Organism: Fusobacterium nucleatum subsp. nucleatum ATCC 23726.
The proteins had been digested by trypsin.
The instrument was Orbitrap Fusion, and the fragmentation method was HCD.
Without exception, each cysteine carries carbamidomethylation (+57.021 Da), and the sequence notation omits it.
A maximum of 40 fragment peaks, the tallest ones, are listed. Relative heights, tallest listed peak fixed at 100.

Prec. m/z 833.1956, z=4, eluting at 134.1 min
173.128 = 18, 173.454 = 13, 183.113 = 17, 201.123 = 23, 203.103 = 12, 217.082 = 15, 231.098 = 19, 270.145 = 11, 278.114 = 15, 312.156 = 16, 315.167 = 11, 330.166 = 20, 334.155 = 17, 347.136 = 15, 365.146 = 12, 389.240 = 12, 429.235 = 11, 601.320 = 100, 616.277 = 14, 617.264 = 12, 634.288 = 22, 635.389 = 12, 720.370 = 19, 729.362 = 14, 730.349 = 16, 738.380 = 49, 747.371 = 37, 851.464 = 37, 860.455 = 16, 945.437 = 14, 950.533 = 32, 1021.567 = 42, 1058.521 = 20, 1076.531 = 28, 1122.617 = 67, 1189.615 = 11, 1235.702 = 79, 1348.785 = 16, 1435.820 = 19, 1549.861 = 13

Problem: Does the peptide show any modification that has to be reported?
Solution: No, none.

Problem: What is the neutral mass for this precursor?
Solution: That works out to 3328.753 Da: (m/z − 1.00728) × 4.

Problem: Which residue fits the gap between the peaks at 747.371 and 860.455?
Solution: With a residue mass of 113.084, leucine or isoleucine (L/I) matches the gap of 113.084.

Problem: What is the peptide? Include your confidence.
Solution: ISSMTNLISEIVVTEYNSILTAVIHPDLEK, 0.99

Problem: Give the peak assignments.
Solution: 601.320 -> y5, 1235.702 -> y11, 1122.617 -> y10, 738.380 -> y6, 1021.567 -> y9, 851.464 -> y7, 747.371 -> b7, 950.533 -> y8, 1076.531 -> b10, 201.123 -> b2, 634.288 -> b6, 1058.521 -> b10-H2O, 330.166 -> int. ISE, 720.370 -> y6-H2O, 231.098 -> int. TE, 1435.820 -> y13, 173.128 -> a2, 183.113 -> b2-H2O, 312.156 -> int. ISE-H2O, 1348.785 -> y12, 860.455 -> b8, 730.349 -> b7-NH3, 278.114 -> int. YN, 347.136 -> int. MTN, 217.082 -> int. SE, 729.362 -> b7-H2O, 616.277 -> b6-H2O, 1549.861 -> y14, 203.103 -> int. TE-CO, 389.240 -> y3, 365.146 -> int. YNS, 617.264 -> b6-NH3, 1189.615 -> b11, 315.167 -> int. NSI, 270.145 -> b3-H2O, 429.235 -> int. SEIV

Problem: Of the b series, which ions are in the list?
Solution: b2, b6, b7, b8, b10 and b11.

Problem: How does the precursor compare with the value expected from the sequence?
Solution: m/z (calc) = 833.1942; error = +1.7 ppm.

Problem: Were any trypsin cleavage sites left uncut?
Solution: None were missed.